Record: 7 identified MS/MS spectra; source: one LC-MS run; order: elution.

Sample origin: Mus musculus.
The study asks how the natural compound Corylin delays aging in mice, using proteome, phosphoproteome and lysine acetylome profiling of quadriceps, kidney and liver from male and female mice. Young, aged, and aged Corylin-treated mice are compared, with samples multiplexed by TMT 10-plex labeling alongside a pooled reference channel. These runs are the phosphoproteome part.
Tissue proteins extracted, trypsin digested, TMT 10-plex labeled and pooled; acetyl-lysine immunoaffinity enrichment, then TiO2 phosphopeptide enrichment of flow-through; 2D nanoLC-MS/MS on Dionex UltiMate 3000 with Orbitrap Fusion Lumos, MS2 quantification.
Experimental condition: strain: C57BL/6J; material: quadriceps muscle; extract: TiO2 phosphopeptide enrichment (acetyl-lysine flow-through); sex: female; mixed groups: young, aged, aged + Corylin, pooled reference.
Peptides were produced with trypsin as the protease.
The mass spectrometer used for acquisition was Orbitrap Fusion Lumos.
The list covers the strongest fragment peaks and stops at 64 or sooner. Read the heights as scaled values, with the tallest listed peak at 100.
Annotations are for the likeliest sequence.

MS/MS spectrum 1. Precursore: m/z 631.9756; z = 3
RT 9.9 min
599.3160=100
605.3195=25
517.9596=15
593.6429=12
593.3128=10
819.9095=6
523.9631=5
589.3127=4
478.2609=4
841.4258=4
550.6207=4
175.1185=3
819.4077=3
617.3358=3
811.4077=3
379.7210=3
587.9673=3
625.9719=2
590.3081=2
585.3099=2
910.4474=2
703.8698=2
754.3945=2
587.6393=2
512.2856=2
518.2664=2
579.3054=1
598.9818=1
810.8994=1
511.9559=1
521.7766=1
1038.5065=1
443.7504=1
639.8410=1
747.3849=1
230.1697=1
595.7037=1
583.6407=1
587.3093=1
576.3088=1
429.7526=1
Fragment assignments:
175.12: y1
230.17: tag ion
379.72: b4++
443.75: b5++
478.26: b6-H3PO4++
518.27: y4
521.78: b7-H3PO4++
550.62: y11+++
585.31: b3-NH3
590.31: b8-H3PO4++
599.32: precursor-H3PO4+++
617.34: y5
625.97: precursor-H2O+++
639.84: b9-H3PO4++
703.87: b10-H3PO4++
747.38: b11-H3PO4++
754.39: y6
811.41: b12-H3PO4++
841.43: y7
910.45: y8-H3PO4
1038.51: y9-H3PO4
Suggested sequence: (ac)-SDK(tmt)RQS(ph)SHVQSQR
Confidence in the match: 98%
Order not fixed by the main ion series: S1-D2, K3-R4, Q10-Q12

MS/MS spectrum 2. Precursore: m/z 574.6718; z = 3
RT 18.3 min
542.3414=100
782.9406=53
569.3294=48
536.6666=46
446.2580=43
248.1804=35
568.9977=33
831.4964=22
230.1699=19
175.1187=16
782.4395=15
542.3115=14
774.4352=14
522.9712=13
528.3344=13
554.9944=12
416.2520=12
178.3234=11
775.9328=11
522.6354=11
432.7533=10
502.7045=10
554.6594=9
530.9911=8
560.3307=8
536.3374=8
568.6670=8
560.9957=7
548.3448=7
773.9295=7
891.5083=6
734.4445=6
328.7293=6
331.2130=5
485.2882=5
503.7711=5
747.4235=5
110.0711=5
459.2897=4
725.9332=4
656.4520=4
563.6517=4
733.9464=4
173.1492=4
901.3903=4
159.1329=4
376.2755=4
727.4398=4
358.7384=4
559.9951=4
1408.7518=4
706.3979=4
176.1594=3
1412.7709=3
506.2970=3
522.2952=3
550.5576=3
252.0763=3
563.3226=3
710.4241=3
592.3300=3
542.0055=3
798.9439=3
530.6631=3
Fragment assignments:
175.12: y1
230.17: tag ion
331.21: y3++
358.74: b2++
416.25: b3++
446.26: y5++
503.77: y6++
522.30: b5-H2O++
568.67: precursor-H2O+++
569.00: precursor-NH3+++
569.33: precursor-NH3+++ iso1
831.50: b3
891.51: y5
Suggested sequence: (tmt)-K(tmt)EDTEK(tmt)ER
Confidence in the match: 98%
Order not fixed by the main ion series: K1-E2, T4-E5, K6-E7

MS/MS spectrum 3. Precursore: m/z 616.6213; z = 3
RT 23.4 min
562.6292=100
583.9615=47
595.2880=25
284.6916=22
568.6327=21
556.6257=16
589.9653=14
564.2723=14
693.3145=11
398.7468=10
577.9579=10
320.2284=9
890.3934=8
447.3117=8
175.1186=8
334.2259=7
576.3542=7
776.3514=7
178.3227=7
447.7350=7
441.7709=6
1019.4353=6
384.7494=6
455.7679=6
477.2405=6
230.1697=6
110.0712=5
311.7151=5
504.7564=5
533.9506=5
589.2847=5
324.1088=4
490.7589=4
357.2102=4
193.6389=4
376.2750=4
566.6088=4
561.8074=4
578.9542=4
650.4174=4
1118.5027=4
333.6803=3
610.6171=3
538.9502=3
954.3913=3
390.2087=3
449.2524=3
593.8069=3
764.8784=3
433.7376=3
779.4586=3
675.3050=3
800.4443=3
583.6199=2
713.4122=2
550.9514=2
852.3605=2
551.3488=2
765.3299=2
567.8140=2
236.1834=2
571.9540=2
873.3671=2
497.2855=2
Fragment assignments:
175.12: y1
193.64: b1++
230.17: tag ion
284.69: b3-H3PO4++
333.68: b3++
334.23: b4-H3PO4++
390.21: y3
398.75: b5-H3PO4++
447.74: b5++
455.77: b6-H3PO4++
477.24: y4
504.76: b6++
564.27: y5
583.96: precursor-H3PO4+++
593.81: b8-H3PO4++
595.29: precursor-CH4SO+++
610.62: precursor-H2O+++
675.31: y6-H2O
693.31: y6
776.35: y7-CH4SO
890.39: y8-CH4SO
954.39: y8
1019.44: y9-CH4SO
1118.50: y10-CH4SO
Suggested sequence: (tmt)-RLS(ph)VENM(ox)ESSSQR
Confidence in the match: 99%
Order not fixed by the main ion series: L2-S3, V4-E5, S11-Q12

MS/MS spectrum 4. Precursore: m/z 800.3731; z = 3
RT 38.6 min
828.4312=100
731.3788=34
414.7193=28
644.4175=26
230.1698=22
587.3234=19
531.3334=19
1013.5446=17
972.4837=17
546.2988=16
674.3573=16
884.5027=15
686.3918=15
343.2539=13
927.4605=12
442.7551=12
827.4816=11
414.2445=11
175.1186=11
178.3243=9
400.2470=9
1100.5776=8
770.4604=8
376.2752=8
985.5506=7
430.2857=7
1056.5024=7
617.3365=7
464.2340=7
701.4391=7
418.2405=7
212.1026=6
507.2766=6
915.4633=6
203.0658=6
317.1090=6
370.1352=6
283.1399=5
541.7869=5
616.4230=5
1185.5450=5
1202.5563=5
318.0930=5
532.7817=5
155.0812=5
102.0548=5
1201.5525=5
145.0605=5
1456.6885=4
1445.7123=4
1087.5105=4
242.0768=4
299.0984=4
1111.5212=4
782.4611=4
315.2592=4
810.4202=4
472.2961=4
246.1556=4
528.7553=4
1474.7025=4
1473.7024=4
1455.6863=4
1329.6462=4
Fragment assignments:
102.05: Imm-E
145.06: internal SG
155.08: internal PG
175.12: y1
212.10: internal PGG
230.17: tag ion
246.16: y2
283.14: internal PGGA
315.26: a1
317.11: internal SGGD
343.25: b1
414.72: y10++
418.24: y4
430.29: b2
531.33: b3
546.30: y6
616.42: a4
617.34: y7
644.42: b4
674.36: y8
701.44: b5
731.38: y9
770.46: b6-H3PO4
810.42: y10-H2O
827.48: b7-H3PO4
828.43: y10
884.50: b8-H3PO4
915.46: y11
972.48: y12
1013.54: b9-H3PO4
1087.51: y13
1100.58: b10-H3PO4
1111.52: b9
1201.55: y15
1202.56: y15 iso1
1329.65: b13-H3PO4
1473.70: b15-H3PO4
1474.70: b15-H3PO4 iso1
Suggested sequence: (tmt)-LSTLGS(ph)GGESGGDGSPGGAGATAAR
Confidence in the match: 99%
Order not fixed by the main ion series: S6-E9, G20-A21, T22-A23

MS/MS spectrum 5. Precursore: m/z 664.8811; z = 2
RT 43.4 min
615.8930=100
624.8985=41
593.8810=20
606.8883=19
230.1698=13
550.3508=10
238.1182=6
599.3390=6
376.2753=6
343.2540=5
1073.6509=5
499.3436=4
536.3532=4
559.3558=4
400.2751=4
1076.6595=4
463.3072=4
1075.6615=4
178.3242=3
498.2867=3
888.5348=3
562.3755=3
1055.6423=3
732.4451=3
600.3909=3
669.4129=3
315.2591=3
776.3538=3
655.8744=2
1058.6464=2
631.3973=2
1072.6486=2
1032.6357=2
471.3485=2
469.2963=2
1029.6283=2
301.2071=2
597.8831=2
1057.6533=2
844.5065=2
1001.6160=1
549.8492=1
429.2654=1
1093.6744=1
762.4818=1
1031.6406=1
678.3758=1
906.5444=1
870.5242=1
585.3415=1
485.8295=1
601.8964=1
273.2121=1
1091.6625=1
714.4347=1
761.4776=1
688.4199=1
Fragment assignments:
230.17: tag ion
315.26: a1
343.25: b1
376.28: y1
400.28: b2
463.31: y2
471.35: a3
499.34: b3
562.38: y3
600.39: b4
615.89: precursor-H3PO4++
631.40: y4-H3PO4
655.87: precursor-H2O++
669.41: b5-H3PO4
732.45: y5-H3PO4
888.53: y7-H3PO4
Suggested sequence: (tmt)-LGVTS(ph)VSK(tmt)
Confidence in the match: 95%
Order not fixed by the main ion series: none

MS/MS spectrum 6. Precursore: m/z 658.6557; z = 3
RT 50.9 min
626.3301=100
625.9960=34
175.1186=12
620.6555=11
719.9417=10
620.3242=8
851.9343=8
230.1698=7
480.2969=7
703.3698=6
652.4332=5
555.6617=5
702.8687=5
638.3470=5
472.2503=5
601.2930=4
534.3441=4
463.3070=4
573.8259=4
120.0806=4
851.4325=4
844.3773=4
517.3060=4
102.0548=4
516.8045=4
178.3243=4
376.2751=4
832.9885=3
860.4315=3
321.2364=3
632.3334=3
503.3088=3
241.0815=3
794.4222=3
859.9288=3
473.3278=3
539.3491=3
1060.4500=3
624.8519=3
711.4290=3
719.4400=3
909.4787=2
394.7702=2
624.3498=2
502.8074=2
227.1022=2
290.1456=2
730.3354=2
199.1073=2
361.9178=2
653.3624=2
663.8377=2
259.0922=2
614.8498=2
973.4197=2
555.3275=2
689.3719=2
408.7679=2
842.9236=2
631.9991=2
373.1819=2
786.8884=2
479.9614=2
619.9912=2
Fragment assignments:
102.05: Imm-E
120.08: Imm-F
175.12: y1
230.17: tag ion
290.15: y2
373.18: y3-H3PO4
408.77: b5++
472.25: y4-H3PO4
516.80: b7++
517.31: b7++ iso1
539.35: b3-NH3
573.83: b8++
601.29: y5-H3PO4
626.00: precursor-H3PO4+++
638.35: b9++
652.43: b4-NH3
702.87: b10++
703.37: b10++ iso1
730.34: y6-H3PO4
844.38: y7-H3PO4
851.43: b13-H3PO4++
851.93: b13-H3PO4++ iso1
973.42: y8-H3PO4
1060.45: y9-H3PO4
Suggested sequence: (tmt)-RIGIFSENEEVT(ph)DR
Confidence in the match: 99%
Order not fixed by the main ion series: R1-F5, S6-E7, V11-T12

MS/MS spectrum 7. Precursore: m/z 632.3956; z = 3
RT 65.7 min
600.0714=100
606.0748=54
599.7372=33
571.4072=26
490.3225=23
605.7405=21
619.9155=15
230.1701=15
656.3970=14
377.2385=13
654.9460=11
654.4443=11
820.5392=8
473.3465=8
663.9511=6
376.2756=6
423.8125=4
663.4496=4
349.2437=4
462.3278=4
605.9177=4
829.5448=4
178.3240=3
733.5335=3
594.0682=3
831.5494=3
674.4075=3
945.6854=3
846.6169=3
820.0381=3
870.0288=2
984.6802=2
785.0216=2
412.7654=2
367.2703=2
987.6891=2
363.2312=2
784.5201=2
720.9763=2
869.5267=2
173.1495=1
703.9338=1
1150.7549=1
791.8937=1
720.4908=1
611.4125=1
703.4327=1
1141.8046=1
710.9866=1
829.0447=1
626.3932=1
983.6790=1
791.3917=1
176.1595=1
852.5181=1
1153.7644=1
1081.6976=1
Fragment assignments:
230.17: tag ion
349.24: a1
367.27: y2++
376.28: y1
377.24: b1
423.81: y3++
462.33: a2
473.35: y4++
490.32: b2
571.41: y6++
599.74: precursor-H3PO4+++
605.92: y7-H3PO4++
626.39: precursor-H2O+++
654.44: y8-H3PO4++
654.95: y8-H3PO4++ iso1
656.40: b4-H3PO4
703.43: y8++
703.93: y8++ iso1
710.99: y9-H3PO4++
733.53: y2
846.62: y3
852.52: b6-H3PO4
945.69: y4
1141.80: y6
Suggested sequence: (tmt)-FLPS(ph)PVVIK(tmt)K(tmt)
Confidence in the match: 99%
Order not fixed by the main ion series: P3-S4, P5-V6